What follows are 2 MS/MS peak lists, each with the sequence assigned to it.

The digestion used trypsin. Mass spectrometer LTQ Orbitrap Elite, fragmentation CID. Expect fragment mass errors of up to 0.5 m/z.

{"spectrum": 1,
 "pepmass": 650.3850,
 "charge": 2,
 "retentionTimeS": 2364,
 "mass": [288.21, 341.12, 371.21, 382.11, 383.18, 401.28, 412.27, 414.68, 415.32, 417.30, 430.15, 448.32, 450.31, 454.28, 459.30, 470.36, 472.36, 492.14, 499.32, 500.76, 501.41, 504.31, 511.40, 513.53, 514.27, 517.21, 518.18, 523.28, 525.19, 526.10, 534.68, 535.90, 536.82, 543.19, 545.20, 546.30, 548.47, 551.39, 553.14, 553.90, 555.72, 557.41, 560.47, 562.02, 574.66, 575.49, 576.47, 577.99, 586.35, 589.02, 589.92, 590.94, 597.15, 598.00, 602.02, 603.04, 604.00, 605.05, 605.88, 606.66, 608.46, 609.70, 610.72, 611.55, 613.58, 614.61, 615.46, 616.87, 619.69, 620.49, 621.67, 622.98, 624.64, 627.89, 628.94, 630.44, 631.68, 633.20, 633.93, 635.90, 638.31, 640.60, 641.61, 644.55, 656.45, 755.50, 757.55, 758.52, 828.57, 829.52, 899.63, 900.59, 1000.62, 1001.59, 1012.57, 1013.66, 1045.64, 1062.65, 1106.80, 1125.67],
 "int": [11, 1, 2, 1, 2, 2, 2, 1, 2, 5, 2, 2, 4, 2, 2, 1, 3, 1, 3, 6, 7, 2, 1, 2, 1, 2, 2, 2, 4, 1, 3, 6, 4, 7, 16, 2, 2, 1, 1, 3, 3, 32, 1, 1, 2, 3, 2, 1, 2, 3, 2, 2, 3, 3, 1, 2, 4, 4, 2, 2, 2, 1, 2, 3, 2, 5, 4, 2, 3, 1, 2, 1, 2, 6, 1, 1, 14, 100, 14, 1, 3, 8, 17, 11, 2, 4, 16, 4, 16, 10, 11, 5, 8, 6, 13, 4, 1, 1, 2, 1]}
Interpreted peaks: 288.21 y2+ | 417.30 y3+ | 545.20 y4+ | 644.55 y5+ | 757.55 y6+ | 828.57 y7+ | 899.63 y8+ | 450.31 y8++ | 1000.62 y9+ | 557.41 y10++ | 472.36 b5+ | 755.50 b8+ | 1012.57 b10+ | 525.19 b6-H2O+ | 638.31 b7-H2O+ | 641.61 p-H2O++ | 526.10 b6-H2O+ isotope | 546.30 y4+ isotope | 758.52 y6+ isotope | 829.52 y7+ isotope | 900.59 y8+ isotope | 1001.59 y9+ isotope | 1013.66 b10+ isotope
Candidates, best first: {"ADITAALVKELR": 0.99}

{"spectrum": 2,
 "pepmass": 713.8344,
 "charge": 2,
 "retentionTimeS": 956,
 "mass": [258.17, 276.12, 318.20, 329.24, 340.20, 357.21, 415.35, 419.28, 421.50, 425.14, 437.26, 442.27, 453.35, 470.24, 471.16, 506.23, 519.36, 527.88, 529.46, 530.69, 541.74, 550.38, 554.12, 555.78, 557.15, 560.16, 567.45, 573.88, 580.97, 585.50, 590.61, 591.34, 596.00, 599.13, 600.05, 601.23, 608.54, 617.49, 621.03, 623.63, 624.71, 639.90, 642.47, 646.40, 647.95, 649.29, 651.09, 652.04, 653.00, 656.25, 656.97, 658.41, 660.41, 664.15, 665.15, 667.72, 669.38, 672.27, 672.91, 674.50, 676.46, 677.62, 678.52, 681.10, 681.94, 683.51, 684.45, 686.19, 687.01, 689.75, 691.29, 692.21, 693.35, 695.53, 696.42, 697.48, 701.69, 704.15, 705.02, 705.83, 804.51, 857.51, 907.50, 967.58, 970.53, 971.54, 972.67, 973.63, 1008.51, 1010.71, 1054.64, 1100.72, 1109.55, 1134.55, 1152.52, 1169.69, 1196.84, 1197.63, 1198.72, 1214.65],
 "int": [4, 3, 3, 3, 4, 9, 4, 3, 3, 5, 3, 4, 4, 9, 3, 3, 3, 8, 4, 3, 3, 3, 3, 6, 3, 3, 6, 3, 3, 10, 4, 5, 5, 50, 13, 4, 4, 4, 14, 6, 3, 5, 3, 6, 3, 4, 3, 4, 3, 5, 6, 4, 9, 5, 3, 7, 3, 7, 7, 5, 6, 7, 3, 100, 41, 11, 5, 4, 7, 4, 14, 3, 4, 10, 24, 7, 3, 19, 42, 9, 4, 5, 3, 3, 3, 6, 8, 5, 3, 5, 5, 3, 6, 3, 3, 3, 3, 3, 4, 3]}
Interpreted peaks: 318.20 y3+ | 419.28 y4+ | 676.46 y6+ | 804.51 y7+ | 967.58 y8+ | 527.88 y9++ | 585.50 y10++ | 621.03 y11++ | 258.17 b2+ | 1008.51 b8+ | 1109.55 b9+ | 658.41 y6-H2O+ | 1152.52 y10-NH3+ | 442.27 b4-H2O+ | 705.02 p-H2O++
Candidates, best first: {"WADSYQKETGNK": 0.90}